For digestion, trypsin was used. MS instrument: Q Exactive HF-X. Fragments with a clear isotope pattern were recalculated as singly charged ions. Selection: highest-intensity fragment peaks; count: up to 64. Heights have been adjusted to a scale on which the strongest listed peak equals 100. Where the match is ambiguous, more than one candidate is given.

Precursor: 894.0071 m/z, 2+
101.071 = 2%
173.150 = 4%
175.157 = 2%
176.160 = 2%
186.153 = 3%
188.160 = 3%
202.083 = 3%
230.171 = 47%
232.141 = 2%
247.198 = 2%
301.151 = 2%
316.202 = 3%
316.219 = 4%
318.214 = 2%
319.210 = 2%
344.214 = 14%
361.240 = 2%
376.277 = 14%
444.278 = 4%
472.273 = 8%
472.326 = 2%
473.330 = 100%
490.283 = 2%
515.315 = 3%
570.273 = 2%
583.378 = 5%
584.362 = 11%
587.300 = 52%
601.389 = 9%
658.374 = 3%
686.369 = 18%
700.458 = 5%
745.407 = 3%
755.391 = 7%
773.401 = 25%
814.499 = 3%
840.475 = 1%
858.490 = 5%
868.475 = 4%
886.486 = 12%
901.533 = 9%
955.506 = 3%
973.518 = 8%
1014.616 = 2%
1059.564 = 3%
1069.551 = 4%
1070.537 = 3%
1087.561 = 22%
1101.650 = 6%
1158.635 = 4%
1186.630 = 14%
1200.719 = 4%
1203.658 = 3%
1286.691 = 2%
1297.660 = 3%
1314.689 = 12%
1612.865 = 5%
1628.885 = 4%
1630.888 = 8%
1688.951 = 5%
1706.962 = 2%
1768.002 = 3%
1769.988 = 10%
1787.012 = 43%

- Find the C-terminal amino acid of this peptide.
  Lysine, written K.

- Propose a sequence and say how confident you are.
  * (tmt)-NQDVSISNVQPK(tmt) (high)

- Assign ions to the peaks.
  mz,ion
101.07,imm Q
202.08,int. SN
230.17,tag ion
301.15,int. SNV
316.22,a1
344.21,b1
376.28,y1
444.28,a2
472.27,b2
473.33,y2
570.27,b3-NH3
583.38,y3-H2O
584.36,y3-NH3
587.30,b3
601.39,y3
658.37,y10²⁺
686.37,b4
700.46,y4
745.41,a5
755.39,b5-H2O
773.40,b5
814.50,y5
858.49,a6
868.48,b6-H2O
886.49,b6
901.53,y6
955.51,b7-H2O
973.52,b7
1014.62,y7
1059.56,a8
1069.55,b8-H2O
1070.54,b8-NH3
1087.56,b8
1101.65,y8
1158.64,a9
1186.63,b9
1200.72,y9
1286.69,a10
1297.66,b10-NH3
1314.69,b10
1787.01,parent

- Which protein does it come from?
  RNA-binding protein 33 (RBM33, Q96EV2), residues 878 to 889.

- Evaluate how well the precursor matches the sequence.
  Expected m/z 894.0068; deviation +0.3 ppm.

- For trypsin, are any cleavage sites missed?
  No, none.

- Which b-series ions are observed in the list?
  b1, b2, b3, b4, b5, b6, b7, b8, b9 and b10.